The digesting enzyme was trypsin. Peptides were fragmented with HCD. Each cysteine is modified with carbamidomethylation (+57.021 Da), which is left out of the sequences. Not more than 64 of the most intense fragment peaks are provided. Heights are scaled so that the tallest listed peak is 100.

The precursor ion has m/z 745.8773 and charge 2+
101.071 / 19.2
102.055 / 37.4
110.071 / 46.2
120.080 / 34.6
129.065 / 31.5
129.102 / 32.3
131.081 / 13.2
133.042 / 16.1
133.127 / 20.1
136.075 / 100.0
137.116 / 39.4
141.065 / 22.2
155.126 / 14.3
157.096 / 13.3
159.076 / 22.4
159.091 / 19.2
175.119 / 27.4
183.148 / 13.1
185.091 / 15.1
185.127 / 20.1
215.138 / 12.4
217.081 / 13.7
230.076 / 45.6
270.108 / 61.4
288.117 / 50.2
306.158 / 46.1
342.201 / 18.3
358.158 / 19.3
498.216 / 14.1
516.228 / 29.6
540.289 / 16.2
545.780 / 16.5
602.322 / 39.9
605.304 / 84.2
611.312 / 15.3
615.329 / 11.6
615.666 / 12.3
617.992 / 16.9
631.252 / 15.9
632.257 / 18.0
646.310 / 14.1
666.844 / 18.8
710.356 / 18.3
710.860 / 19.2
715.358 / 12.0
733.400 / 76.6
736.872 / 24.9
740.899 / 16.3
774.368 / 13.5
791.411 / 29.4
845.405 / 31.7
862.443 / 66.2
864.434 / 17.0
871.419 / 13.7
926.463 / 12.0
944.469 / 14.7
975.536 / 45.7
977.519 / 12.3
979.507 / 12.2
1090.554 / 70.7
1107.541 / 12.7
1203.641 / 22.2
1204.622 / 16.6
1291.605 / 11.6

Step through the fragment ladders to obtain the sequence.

The neutral mass of the precursor (m/z 745.8773, 2+) is 1489.740 Da.

y ions read from the C-terminal end; the starting point is water plus a proton (19.018):
y1 175.119: +156.101 = R
y2 306.158: +131.039 = M
y 605.304: +299.146 = possibly L/I + W (order not shown)
y 733.400: +128.096 = K
y 862.443: +129.043 = E
y 1090.554: +228.111 = possibly D + L/I, or E + V, or M + P (order not shown)
y 1203.641: +113.087 = L/I
Between the last y ion and the whole peptide (MH+): 287.11 = an unread stretch

b ladder, starting at 1.007 for a proton, read from the N-terminus:
b2 159.076: +158.069 = possibly A + S, or G + T (order not shown)
b3 288.117: +129.041 = E
b5 516.228: +228.111 = possibly D + L/I, or E + V, or M + P (order not shown)

From b 516.228, y 1090.554 and the neutral mass: 115.03 = D
From b 516.228, y 862.443 and the neutral mass: 113.08 = L/I

So far the sequence reads <158.069>ELDLEK<299.146>MR, with masses in place of the unread parts. Read L as L or I.

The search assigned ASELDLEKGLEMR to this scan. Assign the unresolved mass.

AS accounts for the 158.069 gap (calc. 158.069).
GLE accounts for the 299.146 gap (calc. 299.148).
The peptide's calculated mass is 1489.745 Da.

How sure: confident
Assigned peaks: 102.055 (immonium E); 131.081 (a2); 141.065 (b2-H2O); 159.076 (b2); 175.119 (y1); 217.081 (internal SE); 270.108 (b3-H2O); 288.117 (b3); 306.158 (y2); 342.201 (internal LDL); 358.158 (internal ELD); 498.216 (b5-H2O); 516.228 (b5); 545.780 (y9++); 602.322 (y10++); 605.304 (y5); 666.844 (y11++); 710.356 (y12++); 710.860 (y12++ 13C); 733.400 (y6); 736.872 (parent-H2O++); 862.443 (y7); 1090.554 (y9); 1203.641 (y10)